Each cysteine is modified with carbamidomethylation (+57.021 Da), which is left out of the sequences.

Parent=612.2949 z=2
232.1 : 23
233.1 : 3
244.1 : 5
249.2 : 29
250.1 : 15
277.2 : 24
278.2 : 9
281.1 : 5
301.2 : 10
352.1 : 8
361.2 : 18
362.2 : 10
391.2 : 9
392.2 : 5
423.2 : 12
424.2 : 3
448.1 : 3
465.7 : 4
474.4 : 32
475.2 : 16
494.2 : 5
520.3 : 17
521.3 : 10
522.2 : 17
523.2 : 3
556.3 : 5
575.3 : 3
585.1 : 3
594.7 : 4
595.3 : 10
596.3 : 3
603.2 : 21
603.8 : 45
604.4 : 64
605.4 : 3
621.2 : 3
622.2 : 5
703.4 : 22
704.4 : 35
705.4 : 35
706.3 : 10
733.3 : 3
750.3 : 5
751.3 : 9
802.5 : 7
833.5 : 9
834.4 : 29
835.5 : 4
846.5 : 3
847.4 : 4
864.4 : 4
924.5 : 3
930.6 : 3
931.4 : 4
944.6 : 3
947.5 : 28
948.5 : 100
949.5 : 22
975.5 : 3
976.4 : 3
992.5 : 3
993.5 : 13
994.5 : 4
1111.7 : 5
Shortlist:
1) LYNETELEGR (confidence 0.99)
PTMs: none
Precursor error: -6.3 ppm
Intensity explained: 34%
Cleavages seen: 7 of 9
Protein: RRM domain-containing protein (AB1Y20_014261, A0AB34IDI4)
Order not shown by the fragments: L1-Y2, G9-R10
Fragment assignments:
232.1 : 23 y2
233.1 : 3 none
244.1 : 5 none
249.2 : 29 a2
250.1 : 15 none
277.2 : 24 b2
278.2 : 9 none
281.1 : 5 none
301.2 : 10 none
352.1 : 8 none
361.2 : 18 y3
362.2 : 10 none
391.2 : 9 b3
392.2 : 5 none
423.2 : 12 none
424.2 : 3 none
448.1 : 3 none
465.7 : 4 none
474.4 : 32 y4
475.2 : 16 none
494.2 : 5 none
520.3 : 17 b4
521.3 : 10 none
522.2 : 17 none
523.2 : 3 none
556.3 : 5 none
575.3 : 3 none
585.1 : 3 none
594.7 : 4 none
595.3 : 10 none
596.3 : 3 none
603.2 : 21 none
603.8 : 45 p-H2O++
604.4 : 64 none
605.4 : 3 none
621.2 : 3 b5
622.2 : 5 none
703.4 : 22 none
704.4 : 35 y6
705.4 : 35 none
706.3 : 10 none
733.3 : 3 b6-NH3
750.3 : 5 b6
751.3 : 9 none
802.5 : 7 none
833.5 : 9 y7
834.4 : 29 none
835.5 : 4 none
846.5 : 3 b7-NH3
847.4 : 4 none
864.4 : 4 none
924.5 : 3 none
930.6 : 3 none
931.4 : 4 none
944.6 : 3 none
947.5 : 28 y8
948.5 : 100 none
949.5 : 22 none
975.5 : 3 b8-NH3
976.4 : 3 none
992.5 : 3 b8
993.5 : 13 none
994.5 : 4 none
1111.7 : 5 none

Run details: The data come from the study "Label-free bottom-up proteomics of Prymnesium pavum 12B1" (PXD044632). This sample is of Prymnesium parvum origin. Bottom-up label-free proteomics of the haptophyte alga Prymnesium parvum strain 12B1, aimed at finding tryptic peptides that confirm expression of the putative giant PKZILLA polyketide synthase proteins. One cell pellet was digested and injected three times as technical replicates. Experimental condition: strain: 12B1; material: lyophilized cell pellet; extract: tryptic peptides (urea/SDS lysate). The proteins had been digested by trypsin. Spectra were acquired by CID fragmentation; the instrument was Orbitrap Fusion. MS2 resolution: low (0.5 m/z tolerance).